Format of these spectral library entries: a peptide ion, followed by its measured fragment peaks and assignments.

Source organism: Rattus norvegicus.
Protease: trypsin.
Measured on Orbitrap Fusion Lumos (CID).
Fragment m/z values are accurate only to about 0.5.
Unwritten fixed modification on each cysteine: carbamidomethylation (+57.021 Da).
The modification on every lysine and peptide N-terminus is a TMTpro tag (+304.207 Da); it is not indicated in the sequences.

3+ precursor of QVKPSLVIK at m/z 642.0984
433.29[0.121] = b1 / 451.35[0.281] = y1 / 468.91[0.061] / 482.82[0.556] = b3^2
483.42[0.167] / 532.30[0.114] = b2 / 564.38[0.295] = y2 / 565.46[0.085] = y2 13C
574.99[0.118] = b5^2 / 617.58[0.084] / 622.57[0.046] = b6-H2O^2 / 631.33[0.193] = b6^2
631.98[0.087] / 636.17[0.082] = prec-H2O^3 / 663.45[0.158] = y3 / 667.04[0.046]
681.10[0.506] = b7^2 / 697.13[0.161] = y7^2 / 737.59[0.297] = b8^2 or y8-H2O^2 / 746.67[0.192] = y8^2
776.55[0.062] = y4 / 804.43[0.043] / 810.53[0.054] / 846.81[0.117]
847.97[0.161] / 848.62[0.075] / 873.75[0.050] / 874.81[0.053]
875.83[0.041] / 876.68[0.041] / 882.36[0.891] / 883.29[0.831]
884.37[0.936] / 885.24[1.000] / 886.11[0.122] / 897.41[0.040]
898.28[0.047] / 960.61[0.407] = y6 / 961.62[0.142] = y6 13C / 964.64[0.047] = b3
Match confidence: confident, 99%

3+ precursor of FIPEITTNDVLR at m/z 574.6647
227.21[0.043] / 288.14[0.054] = y2 / 305.22[0.050] / 376.28[0.208]
396.28[0.068] = b4^2 / 404.26[0.193] / 409.85[0.131] = y7^2 / 451.33[0.051]
452.69[0.242] / 453.32[0.101] / 466.43[0.134] = y8^2 / 494.43[0.073] = b6-H2O^2
502.30[0.085] = y4 / 503.43[0.386] = b6^2 / 517.38[0.241] / 535.94[0.066]
544.94[0.330] = b7-H2O^2 / 546.25[0.046] / 554.10[0.062] = b7^2 / 556.38[0.068]
557.18[0.100] / 562.79[1.000] / 564.34[0.051] / 565.39[0.392] = b2
566.30[0.099] = b2 13C / 568.77[0.081] = prec-H2O^3 / 616.34[0.219] = y5 / 617.32[0.055] = y5 13C
636.52[0.041] / 668.52[0.050] = b9^2 / 717.46[0.341] = y6 / 718.37[0.146] = y6 13C
774.67[0.168] = b11^2 / 791.43[0.355] = b4 / 792.46[0.110] = b4 13C / 818.42[0.356] = y7
819.40[0.129] = y7 13C / 904.51[0.132] = b5 / 905.49[0.042] = b5 13C / 931.54[0.056] = y8
Match confidence: confident, 99%

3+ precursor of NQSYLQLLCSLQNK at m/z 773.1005
388.30[0.076] / 451.37[0.329] = y1 / 455.74[0.092] = b5^2 / 519.67[0.111]
547.32[0.068] = b2 / 548.36[0.126] = y2-NH3 / 565.38[0.517] = y2 / 566.41[0.093] = y2 13C
576.54[0.738] = b7^2 / 633.02[1.000] = b8^2 / 667.55[0.113] / 675.42[0.070] = y3-H2O
676.41[0.191] = y3-NH3 / 693.41[0.454] = y3 / 694.41[0.103] = y3 13C / 702.12[0.193]
711.07[0.139] / 713.09[0.238] = b9^2 / 719.38[0.088] / 737.26[0.242]
747.58[0.091] = b10-H2O^2 / 752.07[0.064] = y10-H2O^2 / 755.35[0.532] / 756.51[0.074]
761.33[0.144] = y10^2 / 764.17[0.119] / 797.45[0.106] = b4 / 804.17[0.495] = b11-H2O^2
806.55[0.079] = y4 / 876.64[0.102] / 893.57[0.098] = y5 / 910.53[0.083] = b5
925.65[0.079] / 934.22[0.349] = b13^2 / 1036.59[0.074] = y6-NH3 / 1038.57[0.132] = b6
1053.60[0.116] = y6 / 1151.64[0.113] = b7 / 1264.77[0.161] = b8 / 1265.81[0.095] = b8 13C
Match confidence: confident, 99%

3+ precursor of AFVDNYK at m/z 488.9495
307.73[0.062] = y2^2 / 311.57[0.056] / 364.78[0.065] = y3^2 / 376.23[0.056] = b1
413.68[0.157] = y4-NH3^2 or y4-H2O^2 / 414.39[0.070] / 416.30[0.051] / 418.34[0.058]
422.34[0.062] = y4^2 / 426.30[0.071] = b5^2 / 429.24[0.088] / 450.36[0.060]
451.33[1.000] = y1 / 452.34[0.268] = y1 13C / 453.25[0.095] / 454.37[0.100]
457.29[0.130] / 464.01[0.050] / 470.32[0.239] / 471.28[0.313]
472.66[0.147] / 477.26[0.496] / 480.05[0.187] / 482.92[0.430] = prec-H2O^3
498.79[0.099] = b6-H2O^2 / 506.96[0.083] / 508.00[0.526] = b6^2 / 522.40[0.126]
523.30[0.228] = b2 / 564.53[0.056] / 614.38[0.078] = y2 / 622.37[0.213] = b3
623.34[0.049] = b3 13C / 626.79[0.231] / 646.31[0.078] / 647.35[0.051]
711.38[0.056] = y3-NH3 / 737.43[0.073] = b4 / 851.45[0.169] = b5 / 852.43[0.065] = b5 13C
Match confidence: confident, 99%